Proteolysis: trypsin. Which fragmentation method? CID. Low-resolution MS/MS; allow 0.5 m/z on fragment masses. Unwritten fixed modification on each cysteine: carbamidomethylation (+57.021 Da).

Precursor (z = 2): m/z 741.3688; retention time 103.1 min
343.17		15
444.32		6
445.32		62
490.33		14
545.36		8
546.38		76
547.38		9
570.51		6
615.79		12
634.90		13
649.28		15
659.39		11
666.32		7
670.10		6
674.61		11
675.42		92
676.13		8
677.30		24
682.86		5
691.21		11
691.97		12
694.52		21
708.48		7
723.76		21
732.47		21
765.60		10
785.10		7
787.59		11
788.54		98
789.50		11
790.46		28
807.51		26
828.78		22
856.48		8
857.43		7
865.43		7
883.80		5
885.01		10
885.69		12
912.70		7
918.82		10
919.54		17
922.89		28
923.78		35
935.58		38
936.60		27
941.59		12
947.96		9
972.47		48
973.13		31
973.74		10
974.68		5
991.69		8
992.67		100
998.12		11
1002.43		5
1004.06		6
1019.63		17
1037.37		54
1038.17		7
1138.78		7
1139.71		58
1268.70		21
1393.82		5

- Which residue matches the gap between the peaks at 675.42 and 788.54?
  Between the peaks lies a gap of 113.12, matching leucine or isoleucine (L/I), for which the residue mass is 113.08.

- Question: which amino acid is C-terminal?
  Arginine (R).

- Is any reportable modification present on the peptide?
  Yes, specifically a heavy SILAC label on R12.

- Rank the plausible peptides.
  VNEFGFIETPYR(+10)
Posterior probability: 0.99
Alternative assignments: none close

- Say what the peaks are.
  343.17 b_3 | 445.32 y_3 | 490.33 b_4 | 546.38 y_4 | 547.38 b_5 | 570.51 y_9++ | 634.90 y_10++ | 666.32 a_6 | 675.42 y_5 | 677.30 b_6-NH3 | 691.97 y_11++ | 694.52 b_6 | 732.47 p-H2O++ | 788.54 y_6 | 790.46 b_7-NH3 | 807.51 b_7 | 919.54 b_8-NH3 | 935.58 y_7 | 992.67 y_8 | 1019.63 b_9-H2O | 1139.71 y_9 | 1268.70 y_10

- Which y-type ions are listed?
  y3, y4, y5, y6, y7, y8, y9, y10 and y11.

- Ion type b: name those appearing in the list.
  b3, b4, b5, b6 and b7.